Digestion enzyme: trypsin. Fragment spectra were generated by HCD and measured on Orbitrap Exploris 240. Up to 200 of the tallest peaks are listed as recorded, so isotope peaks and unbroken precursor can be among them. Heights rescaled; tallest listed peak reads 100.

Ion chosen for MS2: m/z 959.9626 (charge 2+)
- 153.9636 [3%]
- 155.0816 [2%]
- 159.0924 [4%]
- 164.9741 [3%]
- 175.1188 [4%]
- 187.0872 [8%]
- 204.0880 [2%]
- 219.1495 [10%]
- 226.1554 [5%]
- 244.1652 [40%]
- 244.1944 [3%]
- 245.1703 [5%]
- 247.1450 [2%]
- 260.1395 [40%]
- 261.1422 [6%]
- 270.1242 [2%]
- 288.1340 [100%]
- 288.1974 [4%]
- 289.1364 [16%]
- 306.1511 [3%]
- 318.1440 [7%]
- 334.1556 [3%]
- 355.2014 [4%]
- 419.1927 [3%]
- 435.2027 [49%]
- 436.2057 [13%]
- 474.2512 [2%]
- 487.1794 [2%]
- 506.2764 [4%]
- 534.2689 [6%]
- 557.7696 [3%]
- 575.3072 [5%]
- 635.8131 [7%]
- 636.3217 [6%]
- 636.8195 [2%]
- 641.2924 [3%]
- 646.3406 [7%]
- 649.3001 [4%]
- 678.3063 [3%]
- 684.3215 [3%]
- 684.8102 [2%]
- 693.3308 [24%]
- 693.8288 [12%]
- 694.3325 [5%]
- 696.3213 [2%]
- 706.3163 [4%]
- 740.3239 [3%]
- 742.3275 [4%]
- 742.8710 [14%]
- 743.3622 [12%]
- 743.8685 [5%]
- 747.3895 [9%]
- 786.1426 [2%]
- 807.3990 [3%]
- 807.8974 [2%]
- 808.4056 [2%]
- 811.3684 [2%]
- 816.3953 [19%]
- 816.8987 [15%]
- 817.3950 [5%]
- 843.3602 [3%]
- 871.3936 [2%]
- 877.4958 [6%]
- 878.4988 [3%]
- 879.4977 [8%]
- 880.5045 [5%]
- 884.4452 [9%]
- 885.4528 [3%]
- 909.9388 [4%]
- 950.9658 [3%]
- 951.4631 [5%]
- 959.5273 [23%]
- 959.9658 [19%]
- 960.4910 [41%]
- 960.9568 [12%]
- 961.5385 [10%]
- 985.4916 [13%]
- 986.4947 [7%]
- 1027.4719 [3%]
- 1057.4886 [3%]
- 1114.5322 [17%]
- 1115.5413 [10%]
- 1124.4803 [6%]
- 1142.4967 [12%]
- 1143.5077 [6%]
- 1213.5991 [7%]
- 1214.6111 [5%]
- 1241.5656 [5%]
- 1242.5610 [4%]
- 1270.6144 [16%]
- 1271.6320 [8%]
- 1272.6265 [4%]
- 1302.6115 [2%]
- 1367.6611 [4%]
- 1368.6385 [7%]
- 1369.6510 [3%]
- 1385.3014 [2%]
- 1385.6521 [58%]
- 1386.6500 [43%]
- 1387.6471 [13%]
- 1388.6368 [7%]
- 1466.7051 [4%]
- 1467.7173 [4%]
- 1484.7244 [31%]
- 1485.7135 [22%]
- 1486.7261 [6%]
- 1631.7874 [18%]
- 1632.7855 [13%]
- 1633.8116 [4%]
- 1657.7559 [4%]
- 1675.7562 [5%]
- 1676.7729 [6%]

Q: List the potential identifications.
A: TWFVDGVETHTATTEPK
Match confidence: 0.99

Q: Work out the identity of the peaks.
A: 288.1340 [b2], 1385.6521 [y13], 435.2027 [b3], 1386.6500 [y13 iso1], 244.1652 [y2], 260.1395 [a2], 1484.7244 [y14], 693.3308 [y13 2+], 816.3953 [y15 2+], 959.9658 [precursor 2+], 1631.7874 [y15], 1114.5322 [y10], 289.1364 [b2 iso1], 1270.6144 [y12], 816.8987 [y15 2+ iso1], 742.8710 [y14 2+], 1632.7855 [y15 iso1], 985.4916 [y9], 436.2057 [b3 iso1], 1387.6471 [y13 iso2], 693.8288 [y13 2+ iso1], 219.1495 [int. FV-CO], 1115.5413 [y10 iso1], 747.3895 [y7], 884.4452 [y8], 1213.5991 [y11], 646.3406 [y6], 1368.6385 [y13-NH3], 635.8131 [y12 2+], 986.4947 [y9 iso1], 1676.7729 [b15 iso1], 261.1422 [a2 iso1], 534.2689 [b4], 1675.7562 [b15], 575.3072 [y5], 817.3950 [y15 2+ iso2], 951.4631 [precursor-H2O 2+ iso1], 245.1703 [y2 iso1], 226.1554 [y2-H2O], 694.3325 [y13 2+ iso2], 1214.6111 [y11 iso1], 1367.6611 [y13-H2O], 355.2014 [y3-H2O], 1466.7051 [y14-H2O], 1657.7559 [b15-H2O], 159.0924 [immonium W], 649.3001 [b5], 1467.7173 [y14-H2O iso1], 506.2764 [a4], 706.3163 [b6], 950.9658 [precursor-H2O 2+], 885.4528 [y8 iso1], 334.1556 [int. WF], 807.3990 [y15-H2O 2+], 419.1927 [int. FVDG], 1369.6510 [y13-NH3 iso1], 684.3215 [y13-H2O 2+], 557.7696 [y10 2+], 247.1450 [int. FV], 474.2512 [y4], 684.8102 [y13-NH3 2+], 807.8974 [y15-H2O 2+ iso1], 808.4056 [y15-H2O 2+ iso2], 270.1242 [b2-H2O]

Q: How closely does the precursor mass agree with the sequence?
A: Calculation gives m/z 959.9627, hence an error of -0.1 ppm.

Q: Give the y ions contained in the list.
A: y2, y4, y5, y6, y7, y8, y9, y10, y11, y12, y13, y14 and y15.